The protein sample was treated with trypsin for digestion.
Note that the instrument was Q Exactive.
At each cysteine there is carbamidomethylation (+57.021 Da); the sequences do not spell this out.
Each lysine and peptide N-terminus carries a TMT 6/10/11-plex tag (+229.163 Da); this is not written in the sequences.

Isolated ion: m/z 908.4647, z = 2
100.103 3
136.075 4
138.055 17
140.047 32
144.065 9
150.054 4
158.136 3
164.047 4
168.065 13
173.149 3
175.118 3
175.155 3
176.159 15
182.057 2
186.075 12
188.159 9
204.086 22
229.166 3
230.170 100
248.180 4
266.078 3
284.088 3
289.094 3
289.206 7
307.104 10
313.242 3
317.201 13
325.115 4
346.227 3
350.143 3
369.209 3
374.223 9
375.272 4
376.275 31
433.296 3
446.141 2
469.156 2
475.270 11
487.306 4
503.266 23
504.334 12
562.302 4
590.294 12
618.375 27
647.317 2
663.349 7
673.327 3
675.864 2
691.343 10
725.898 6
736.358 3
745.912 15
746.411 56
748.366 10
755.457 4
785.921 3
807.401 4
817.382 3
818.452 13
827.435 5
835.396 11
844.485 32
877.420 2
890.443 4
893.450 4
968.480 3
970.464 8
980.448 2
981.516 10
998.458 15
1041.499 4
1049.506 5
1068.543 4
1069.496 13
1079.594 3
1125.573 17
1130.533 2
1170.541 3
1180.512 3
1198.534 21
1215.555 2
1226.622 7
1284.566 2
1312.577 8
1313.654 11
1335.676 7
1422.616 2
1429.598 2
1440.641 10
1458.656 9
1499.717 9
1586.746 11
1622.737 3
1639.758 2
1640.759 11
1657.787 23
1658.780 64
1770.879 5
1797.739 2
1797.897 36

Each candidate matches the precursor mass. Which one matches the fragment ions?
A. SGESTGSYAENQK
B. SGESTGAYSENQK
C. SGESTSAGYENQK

A

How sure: 99%
Assigned peaks:
tag ion	230.170
y1	376.275
y3	618.375
b3	503.266
b10	1198.534
y8	1125.573
b8	998.458
y5	818.452
b9	1069.496
b1	317.201
y2	504.334
b4	590.294
y10	1313.654
a3	475.270
b7	835.396
b6	748.366
y6	981.516
b5	691.343
b12	1440.641
b2	374.223
y12	1499.717
b11	1312.577
a8	970.464
y9	1226.622
a5	663.349
a1	289.206
y2-NH3	487.306
y7	1068.543
a4	562.302
a7	807.401
a9	1041.499
imm Y	136.075
b5-H2O	673.327
a10	1170.541
a2	346.227
b7-H2O	817.382
b12-H2O	1422.616
b8-H2O	980.448